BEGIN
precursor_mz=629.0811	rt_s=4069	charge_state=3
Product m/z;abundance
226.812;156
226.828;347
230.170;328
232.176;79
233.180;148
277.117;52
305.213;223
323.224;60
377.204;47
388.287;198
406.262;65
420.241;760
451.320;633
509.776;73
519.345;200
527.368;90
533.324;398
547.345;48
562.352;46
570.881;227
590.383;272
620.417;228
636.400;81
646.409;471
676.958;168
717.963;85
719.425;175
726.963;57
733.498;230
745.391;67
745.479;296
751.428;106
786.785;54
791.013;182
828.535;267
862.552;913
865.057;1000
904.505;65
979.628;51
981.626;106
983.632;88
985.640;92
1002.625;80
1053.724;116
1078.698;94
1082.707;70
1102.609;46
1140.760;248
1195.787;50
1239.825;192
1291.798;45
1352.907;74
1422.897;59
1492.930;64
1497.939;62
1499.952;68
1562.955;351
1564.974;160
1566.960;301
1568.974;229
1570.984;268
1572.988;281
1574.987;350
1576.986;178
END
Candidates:
#1 (tmtpro)-DIIVSGLK(tmtpro)K(tmtpro) [0.99]
Modified residues: a TMTpro tag on the N-terminus, a TMTpro tag on K8 and a TMTpro tag on K9 | Formula: C68[13C]21H156N14[15N]6O22 | Theoretical neutral mass: 1884.2230 Da | Error: -0.8 ppm | Intensity explained: 36% | Backbone bonds with an ion: 7 of 8 | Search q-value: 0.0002 | Taxon: Bdellovibrio bacteriovorus | Stretches of unproven order: G6-L7
Marked peaks:
  305.21 intact tag
  420.24 b1
  451.32 y1
  527.37 y4^2
  533.32 b2
  570.88 y5^2
  620.42 y6^2
  646.41 b3
  676.96 y7^2
  717.96 b8^2
  733.50 y8^2
  745.48 b4
  1002.63 b7
  1053.72 y4
  1140.76 y5
  1239.83 y6
  1352.91 y7
Likely co-fragmented peptide: (tmtpro)-TLAEGQNVEFEIQDGQK(tmtpro), charge 4, m/z 629.34; its peaks: b2 519.35, b3 590.38, y3 636.40, b4 719.43, y4 751.43, b6 904.51

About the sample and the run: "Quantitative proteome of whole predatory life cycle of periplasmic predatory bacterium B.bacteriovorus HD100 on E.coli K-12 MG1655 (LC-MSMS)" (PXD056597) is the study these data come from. The biological material was derived from Bdellovibrio bacteriovorus HD100. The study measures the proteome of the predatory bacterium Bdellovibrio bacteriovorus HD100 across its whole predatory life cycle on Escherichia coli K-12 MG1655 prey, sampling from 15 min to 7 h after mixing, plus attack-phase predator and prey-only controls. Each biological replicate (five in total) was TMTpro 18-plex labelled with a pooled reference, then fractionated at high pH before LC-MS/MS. The sample: strain: HD100 and K-12 MG1655; material: cell pellet; genotype: wild type; medium: Ca/HEPES buffer. The peptides result from digestion with trypsin. Analysis was carried out on Orbitrap Fusion Lumos.